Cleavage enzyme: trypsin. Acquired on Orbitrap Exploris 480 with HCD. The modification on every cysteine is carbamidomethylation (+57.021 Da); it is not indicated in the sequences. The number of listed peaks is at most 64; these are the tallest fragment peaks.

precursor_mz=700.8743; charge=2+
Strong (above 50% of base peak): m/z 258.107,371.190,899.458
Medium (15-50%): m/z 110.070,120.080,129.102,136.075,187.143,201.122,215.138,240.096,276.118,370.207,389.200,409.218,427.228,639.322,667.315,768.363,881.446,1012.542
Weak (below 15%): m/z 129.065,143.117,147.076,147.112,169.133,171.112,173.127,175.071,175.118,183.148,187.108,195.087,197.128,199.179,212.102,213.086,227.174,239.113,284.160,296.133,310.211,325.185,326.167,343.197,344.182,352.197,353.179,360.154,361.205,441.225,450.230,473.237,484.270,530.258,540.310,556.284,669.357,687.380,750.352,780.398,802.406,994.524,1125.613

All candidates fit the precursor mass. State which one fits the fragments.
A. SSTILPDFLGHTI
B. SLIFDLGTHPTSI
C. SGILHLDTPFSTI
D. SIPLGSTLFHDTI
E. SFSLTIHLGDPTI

Choose A, SSTILPDFLGHTI.

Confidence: 99%
Fragment assignments: 110.070 [Imm-H]; 120.080 [Imm-F]; 143.117 [int LG-CO]; 147.076 [a2]; 171.112 [int LG]; 175.071 [b2]; 195.087 [int GH]; 199.179 [int IL-CO]; 213.086 [int PD]; 215.138 [y2-H2O]; 227.174 [int IL]; 239.113 [int HT]; 258.107 [b3-H2O]; 276.118 [b3]; 296.133 [int GHT]; 326.167 [int LPD]; 352.197 [y3-H2O]; 360.154 [int PDF]; 361.205 [a4]; 370.207 [y3]; 371.190 [b4-H2O]; 389.200 [b4]; 409.218 [y4-H2O]; 427.228 [y4]; 441.225 [y8-H2O^2+]; 450.230 [y8^2+]; 473.237 [int LPDF]; 484.270 [b5-H2O]; 530.258 [int PDFLG]; 540.310 [y5]; 667.315 [int PDFLGH]; 687.380 [y6]; 802.406 [y7]; 881.446 [y8-H2O]; 899.458 [y8]; 994.524 [y9-H2O]; 1012.542 [y9]